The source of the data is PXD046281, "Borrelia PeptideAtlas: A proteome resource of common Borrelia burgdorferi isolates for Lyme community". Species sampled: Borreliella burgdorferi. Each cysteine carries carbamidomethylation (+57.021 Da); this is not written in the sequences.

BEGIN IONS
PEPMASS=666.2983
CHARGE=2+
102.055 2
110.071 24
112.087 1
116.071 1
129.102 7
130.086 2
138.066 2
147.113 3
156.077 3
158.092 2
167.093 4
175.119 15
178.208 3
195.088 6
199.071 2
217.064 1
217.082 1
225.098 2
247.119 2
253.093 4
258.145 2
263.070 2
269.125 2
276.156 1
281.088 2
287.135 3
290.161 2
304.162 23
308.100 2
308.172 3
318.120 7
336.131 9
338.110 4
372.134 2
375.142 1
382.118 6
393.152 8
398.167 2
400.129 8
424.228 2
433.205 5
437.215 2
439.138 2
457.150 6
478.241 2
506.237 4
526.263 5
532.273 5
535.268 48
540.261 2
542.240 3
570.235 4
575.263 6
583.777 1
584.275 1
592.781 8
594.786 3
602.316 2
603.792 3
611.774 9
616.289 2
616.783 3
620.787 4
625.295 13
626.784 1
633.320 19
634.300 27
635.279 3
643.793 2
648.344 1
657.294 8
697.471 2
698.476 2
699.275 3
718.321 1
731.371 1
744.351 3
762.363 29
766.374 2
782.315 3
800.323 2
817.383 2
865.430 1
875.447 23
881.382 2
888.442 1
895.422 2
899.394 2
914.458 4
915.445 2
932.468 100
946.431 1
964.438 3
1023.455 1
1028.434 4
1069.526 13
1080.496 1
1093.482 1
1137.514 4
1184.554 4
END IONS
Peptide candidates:
  M[Oxidation]DHGLETVEER (prob. 0.99)
Chemical formula: C53H86N16O22S | Calculated monoisotopic mass: 1330.5823 Da | Intensity explained: 79%
Peak labels: 175.119 (y1 +R), 304.162 (y2 +E), 433.205 (y3 +E), 532.273 (y4 +V), 633.320 (y5 +T), 762.363 (y6 +E), 875.447 (y7 +L), 932.468 (y8 +G), 1069.526 (y9 +H), 535.268 (y9(2+)), 1184.554 (y10 +D), 592.781 (y10(2+)), 263.070 (b2 +M[Oxidation]D), 400.129 (b3 +H), 457.150 (b4 +G), 570.235 (b5 +L), 699.275 (b6 +E), 800.323 (b7 +T), 899.394 (b8 +V), 1028.434 (b9 +E), 158.092 (y1-NH3), 287.135 (y2-NH3), 616.289 (y5-NH3), 744.351 (y6-H2O), 914.458 (y8-H2O), 915.445 (y8-NH3), 526.263 (y9-H2O(2+)), 583.777 (y10-H2O(2+)), 199.071 (b2-CH4SO), 336.131 (b3-CH4SO), 382.118 (b3-H2O), 393.152 (b4-CH4SO), 439.138 (b4-H2O), 506.237 (b5-CH4SO), 635.279 (b6-CH4SO), 782.315 (b7-H2O), 881.382 (b8-H2O), 964.438 (b9-CH4SO), 1093.482 (b10-CH4SO), 372.134 (a3), 542.240 (a5), 634.300 (precursor-CH4SO(2+)), 657.294 (precursor-H2O(2+)), 167.093 (internal-HG-CO), 195.088 (internal-HG), 225.098 (internal-DH-CO), 253.093 (internal-DH), 308.172 (internal-HGL), 437.215 (internal-HGLE), 102.055 (imm(E)), 110.071 (imm(H)), 112.087 (imm(R-NH3)), 584.275 (y10-H2O(2+)+i)